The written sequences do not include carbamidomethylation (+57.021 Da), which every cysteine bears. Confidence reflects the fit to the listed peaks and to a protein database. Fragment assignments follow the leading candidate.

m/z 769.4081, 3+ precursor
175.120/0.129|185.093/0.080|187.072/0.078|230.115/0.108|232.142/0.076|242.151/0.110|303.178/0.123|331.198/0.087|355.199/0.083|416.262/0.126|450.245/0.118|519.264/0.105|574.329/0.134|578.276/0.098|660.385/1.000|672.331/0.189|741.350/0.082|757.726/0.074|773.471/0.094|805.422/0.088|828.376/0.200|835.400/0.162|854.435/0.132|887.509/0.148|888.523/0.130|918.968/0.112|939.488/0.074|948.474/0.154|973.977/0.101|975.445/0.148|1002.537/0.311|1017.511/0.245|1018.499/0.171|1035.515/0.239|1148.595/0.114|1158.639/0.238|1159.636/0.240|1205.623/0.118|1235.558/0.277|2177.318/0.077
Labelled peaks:
* 175.120 = y1
* 232.142 = y2
* 303.178 = y3
* 450.245 = y4
* 660.385 = y6
* 773.471 = y7
* 887.509 = y8
* 1002.537 = y9
* 1158.639 = y11
* 672.331 = b6
* 835.400 = b7
* 948.474 = b8
* 1035.515 = b9
* 1148.595 = b10
* 1205.623 = b11
* 1017.511 = b9-H2O
* 1018.499 = b9-NH3
* 1159.636 = y11+i
Rank 1: GTRDIEYLSIGVDNLPLFAGR (confidence 0.99)
Mods: none; Chemical formula: C103H164N28O32; Theoretical neutral mass: 2305.2066 Da; Error: -1.8 ppm; Matched intensity: 61%; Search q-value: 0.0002; Order taken from the database: G1-E6, P16-L17

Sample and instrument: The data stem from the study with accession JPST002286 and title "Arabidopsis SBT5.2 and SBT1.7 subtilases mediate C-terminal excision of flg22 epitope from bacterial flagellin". Proteolytic enzyme: trypsin. Acquisition: HCD on Q Exactive.